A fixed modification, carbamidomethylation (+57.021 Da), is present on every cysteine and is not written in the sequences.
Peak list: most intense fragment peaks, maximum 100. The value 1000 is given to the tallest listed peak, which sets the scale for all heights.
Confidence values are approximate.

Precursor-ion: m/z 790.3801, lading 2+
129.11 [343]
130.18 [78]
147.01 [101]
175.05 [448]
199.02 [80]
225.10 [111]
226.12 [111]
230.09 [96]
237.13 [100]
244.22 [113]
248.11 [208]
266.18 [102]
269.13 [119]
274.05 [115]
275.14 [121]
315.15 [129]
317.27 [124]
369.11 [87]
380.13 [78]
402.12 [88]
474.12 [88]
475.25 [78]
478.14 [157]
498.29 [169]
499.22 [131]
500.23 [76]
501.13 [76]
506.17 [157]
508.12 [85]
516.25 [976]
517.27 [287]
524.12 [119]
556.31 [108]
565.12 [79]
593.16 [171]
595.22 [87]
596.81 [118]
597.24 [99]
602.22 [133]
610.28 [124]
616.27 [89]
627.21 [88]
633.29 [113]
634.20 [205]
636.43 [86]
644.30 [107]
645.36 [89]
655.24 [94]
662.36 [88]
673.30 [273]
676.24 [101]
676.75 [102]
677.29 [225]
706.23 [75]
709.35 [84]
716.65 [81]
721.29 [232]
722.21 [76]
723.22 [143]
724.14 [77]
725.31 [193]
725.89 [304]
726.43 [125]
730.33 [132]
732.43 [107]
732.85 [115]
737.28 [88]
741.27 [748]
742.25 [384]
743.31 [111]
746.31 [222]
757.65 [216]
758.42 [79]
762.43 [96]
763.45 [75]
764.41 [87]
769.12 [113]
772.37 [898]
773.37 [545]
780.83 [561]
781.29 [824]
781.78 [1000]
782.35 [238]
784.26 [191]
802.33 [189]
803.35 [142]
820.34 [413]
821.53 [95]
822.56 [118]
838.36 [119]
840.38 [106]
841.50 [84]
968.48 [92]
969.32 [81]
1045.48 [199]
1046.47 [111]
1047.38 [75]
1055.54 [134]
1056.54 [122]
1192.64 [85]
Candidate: EPCHSKVPQ(+0.98)PGNTK (moderate); or EPCHSKVPQPGN(+0.98)TK (very low); or EPCHSKVPQPGNTK selected as M+1 (very low)
Source protein: Small proline-rich protein 3 (SPRR3, Q9UBC9) | Protein positions: 39-52 | Taxon: Homo sapiens
Interpreted peaks for the leading candidate: 129.11 y1-18 | 147.01 y1 | 199.02 a2 | 230.09 y2-18 | 248.11 y2 | 369.11 b3-18 | 402.12 y4-17 | 506.17 b4-18 | 516.25 y5 | 517.27 y5 iso1 | 524.12 b4 | 593.16 b5-18 | 721.29 b6-18 | 725.89 y13^2 | 781.29 parent-18^2 | 820.34 b7-18 | 821.53 b7-18 iso1 | 838.36 b7

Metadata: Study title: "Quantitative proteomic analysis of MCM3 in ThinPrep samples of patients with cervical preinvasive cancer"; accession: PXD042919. The sample originates from Homo sapiens. Pilot clinical proteomics study testing whether proteins measured in residual ThinPrep cervical cytology samples (notably MCM3 and EVPL) can discriminate women with no lesion (NILM), ASC-US and low-grade lesion or worse (≥LSIL). These runs are the label-free DDA shotgun analyses of individual patient ThinPrep samples, measured in monthly batches on two Orbitrap instruments; targeted PRM was used for quantification. The sample: material: cervical cytology cells (ThinPrep liquid-based sample); method: Orbitrap Fusion Lumos, DDA. The proteins underwent trypsin digestion. Fragments were measured at unit resolution, so match them within 0.5 m/z.